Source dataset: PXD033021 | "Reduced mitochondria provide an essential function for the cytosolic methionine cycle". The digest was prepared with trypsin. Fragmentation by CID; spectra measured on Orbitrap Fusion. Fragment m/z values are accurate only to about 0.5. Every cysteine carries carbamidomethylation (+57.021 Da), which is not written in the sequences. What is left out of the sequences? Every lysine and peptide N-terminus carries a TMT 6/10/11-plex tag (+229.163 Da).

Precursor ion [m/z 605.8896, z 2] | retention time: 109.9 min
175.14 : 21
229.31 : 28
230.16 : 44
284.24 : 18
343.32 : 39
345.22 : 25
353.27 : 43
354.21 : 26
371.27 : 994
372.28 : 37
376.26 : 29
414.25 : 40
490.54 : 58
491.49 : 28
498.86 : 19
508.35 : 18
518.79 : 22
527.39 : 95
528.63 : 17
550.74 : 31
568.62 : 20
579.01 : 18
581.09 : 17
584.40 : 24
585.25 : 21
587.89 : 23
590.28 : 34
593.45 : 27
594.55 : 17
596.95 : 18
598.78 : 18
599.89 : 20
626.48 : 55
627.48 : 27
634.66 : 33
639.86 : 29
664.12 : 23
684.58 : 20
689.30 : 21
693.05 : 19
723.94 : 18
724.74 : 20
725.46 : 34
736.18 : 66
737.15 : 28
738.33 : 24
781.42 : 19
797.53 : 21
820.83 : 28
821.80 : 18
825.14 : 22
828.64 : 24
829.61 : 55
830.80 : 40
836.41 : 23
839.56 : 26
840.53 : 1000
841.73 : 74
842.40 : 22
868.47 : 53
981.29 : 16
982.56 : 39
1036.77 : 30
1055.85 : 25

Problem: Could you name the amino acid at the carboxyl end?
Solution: It is arginine (R).

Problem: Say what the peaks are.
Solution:
* 175.14 = y1+
* 371.27 = y3+
* 797.53 = y7+
* 868.47 = y8+
* 343.32 = b1+
* 414.25 = b2+
* 527.39 = b3+
* 626.48 = b4+
* 725.46 = b5+
* 840.53 = b6+
* 1036.77 = b8+
* 353.27 = y3-H2O+
* 372.28 = y3+ isotope
* 627.48 = b4+ isotope
* 841.73 = b6+ isotope

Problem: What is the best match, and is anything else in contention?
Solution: {"LAIVVDPVR": "confident, 99%"}

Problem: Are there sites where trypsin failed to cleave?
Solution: None present.

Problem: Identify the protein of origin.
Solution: COP9 signalosome complex subunit 5 (PAPYR_10535, A0ABQ8U5U2), residues 150 to 158.

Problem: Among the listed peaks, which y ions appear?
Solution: y1, y3, y7 and y8.